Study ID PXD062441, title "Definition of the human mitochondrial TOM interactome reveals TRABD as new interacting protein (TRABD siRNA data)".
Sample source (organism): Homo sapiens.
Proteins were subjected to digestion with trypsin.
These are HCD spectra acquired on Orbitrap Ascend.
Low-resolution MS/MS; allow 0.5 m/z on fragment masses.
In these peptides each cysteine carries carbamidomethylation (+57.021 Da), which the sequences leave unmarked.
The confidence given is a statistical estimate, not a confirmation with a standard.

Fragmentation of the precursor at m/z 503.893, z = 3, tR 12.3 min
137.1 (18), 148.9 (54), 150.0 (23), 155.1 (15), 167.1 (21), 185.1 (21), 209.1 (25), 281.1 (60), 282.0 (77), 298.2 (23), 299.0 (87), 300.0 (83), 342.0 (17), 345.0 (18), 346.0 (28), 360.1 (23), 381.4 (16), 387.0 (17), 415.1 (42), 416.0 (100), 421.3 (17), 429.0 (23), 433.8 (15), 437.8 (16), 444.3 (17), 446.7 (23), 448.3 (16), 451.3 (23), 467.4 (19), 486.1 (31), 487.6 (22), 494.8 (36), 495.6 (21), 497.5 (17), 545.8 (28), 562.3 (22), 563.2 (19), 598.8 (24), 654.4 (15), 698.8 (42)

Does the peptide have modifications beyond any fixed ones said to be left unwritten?
Modified: yes (a heavy SILAC label on K12).

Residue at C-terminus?
Lysine, i.e. K.

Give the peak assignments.
y1 +K(+8.01)	155.1
y7 2+	494.8
y9 2+ +AH	598.8
y11 2+ +AE	698.8
b2 +LA	185.1
y1-H2O	137.1
b2-H2O	167.1

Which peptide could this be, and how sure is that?
#1 LAEAHQQECCQK(+8.01): 99%

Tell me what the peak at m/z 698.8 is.
The ion observed at m/z 698.8 is y11 2+. It represents the last 11 residues (AEAHQQECCQK), charge 2+.

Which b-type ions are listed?
b2.